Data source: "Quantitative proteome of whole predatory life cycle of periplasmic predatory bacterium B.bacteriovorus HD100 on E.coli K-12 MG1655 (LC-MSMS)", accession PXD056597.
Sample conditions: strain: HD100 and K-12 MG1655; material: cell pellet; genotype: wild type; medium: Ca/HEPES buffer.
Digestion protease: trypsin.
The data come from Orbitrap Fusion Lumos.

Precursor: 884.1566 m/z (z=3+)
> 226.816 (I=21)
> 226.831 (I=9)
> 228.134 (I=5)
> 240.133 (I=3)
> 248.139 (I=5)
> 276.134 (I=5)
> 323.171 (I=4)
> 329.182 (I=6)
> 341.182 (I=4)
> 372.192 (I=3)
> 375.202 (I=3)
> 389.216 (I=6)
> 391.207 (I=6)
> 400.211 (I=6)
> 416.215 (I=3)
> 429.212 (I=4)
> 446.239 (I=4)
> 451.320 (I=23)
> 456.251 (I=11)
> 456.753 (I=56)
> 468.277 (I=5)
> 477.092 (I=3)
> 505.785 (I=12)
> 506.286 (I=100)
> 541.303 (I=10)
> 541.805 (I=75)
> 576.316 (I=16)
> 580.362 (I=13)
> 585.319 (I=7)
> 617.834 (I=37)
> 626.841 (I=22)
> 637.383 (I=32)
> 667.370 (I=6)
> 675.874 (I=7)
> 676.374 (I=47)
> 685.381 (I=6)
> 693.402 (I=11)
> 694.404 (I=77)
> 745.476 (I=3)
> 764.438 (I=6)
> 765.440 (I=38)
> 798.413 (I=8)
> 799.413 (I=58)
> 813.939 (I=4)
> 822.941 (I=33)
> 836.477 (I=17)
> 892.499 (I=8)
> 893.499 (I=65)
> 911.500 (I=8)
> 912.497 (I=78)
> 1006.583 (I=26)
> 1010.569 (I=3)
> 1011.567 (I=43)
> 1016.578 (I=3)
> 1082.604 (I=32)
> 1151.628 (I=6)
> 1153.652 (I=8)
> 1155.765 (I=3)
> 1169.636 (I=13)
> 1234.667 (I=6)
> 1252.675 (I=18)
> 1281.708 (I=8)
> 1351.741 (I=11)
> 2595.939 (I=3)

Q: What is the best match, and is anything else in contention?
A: [+304.2071]-YTTEIVASTVQFLGAAGGEK[+304.2071]
Confidence: very strong
Lower-ranked matches: none

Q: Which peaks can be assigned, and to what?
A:
ion	m/z
y1	451.320
y2	580.362
y3	637.383
y4	694.404
y5	765.440
y6	836.477
y7	893.499
y8	1006.583
y9	1153.652
y10	1281.708
b1	468.277
b4	799.413
b5	912.497
b6	1011.567
b7	1082.604
b8	1169.636
b8-18	1151.628
b9-18	1252.675
b10-18	1351.741
int(VQ)	228.134
int(QF-28)	248.139
int(QF)	276.134
int(TVQ)	329.182
int(VQF)	375.202
int(QFL)	389.216
int(STVQ)	416.215
int(QFLG)	446.239